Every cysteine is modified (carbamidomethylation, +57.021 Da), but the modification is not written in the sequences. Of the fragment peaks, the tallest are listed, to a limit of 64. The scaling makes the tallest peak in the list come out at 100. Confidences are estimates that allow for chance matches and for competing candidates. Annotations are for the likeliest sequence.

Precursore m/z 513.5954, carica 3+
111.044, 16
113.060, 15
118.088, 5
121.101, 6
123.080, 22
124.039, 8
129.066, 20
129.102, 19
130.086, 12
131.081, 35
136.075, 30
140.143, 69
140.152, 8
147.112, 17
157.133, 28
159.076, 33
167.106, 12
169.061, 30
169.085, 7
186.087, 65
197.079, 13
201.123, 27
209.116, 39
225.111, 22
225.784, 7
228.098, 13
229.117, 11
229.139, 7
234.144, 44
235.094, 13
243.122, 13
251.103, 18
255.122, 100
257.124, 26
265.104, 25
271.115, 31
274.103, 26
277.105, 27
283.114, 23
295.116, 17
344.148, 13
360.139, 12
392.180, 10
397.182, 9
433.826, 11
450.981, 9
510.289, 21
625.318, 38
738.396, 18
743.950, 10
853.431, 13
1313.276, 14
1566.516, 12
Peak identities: 147.112 y1, 234.144 y2, 510.289 y4, 625.318 y5, 738.396 y6, 853.431 y7, 186.087 b2, 257.124 b3, 129.102 y1-H2O, 130.086 y1-NH3, 169.061 b2-NH3, 274.103 internal SAD, 392.180 internal IDY, 136.075 Y immonium
Top candidate: GQALSASADIDYLSK, 99%
Chemical formula: C66H107N17O25; Calculated monoisotopic mass: 1537.7624 Da; Explained intensity: 32%; Bond coverage: 8 of 14; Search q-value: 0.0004; Protein: Phycobilisome rod-core linker polypeptide (Synpcc7942_2030, Q31LK9); Taxon: Synechococcus elongatus; Residues the ladder does not order: G1-Q2, L4-A8, Y12-L13

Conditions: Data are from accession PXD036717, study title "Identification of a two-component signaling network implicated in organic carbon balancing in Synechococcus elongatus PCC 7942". The sample under study is from Synechococcus elongatus PCC 7942 = FACHB-805. Conditions of this sample: strain: PCC 7942; material: cells; genotype: sucrose export strain (CscB-SPS); extract: streptavidin-enriched biotinylated proteins; comparison: CikB-APEX2 bait versus parent strain without fusion. Proteolysis: trypsin. Measurements were performed with Q Exactive as the instrument. Multiply charged fragments may be listed at their singly charged m/z, since the data were charge-deconvoluted.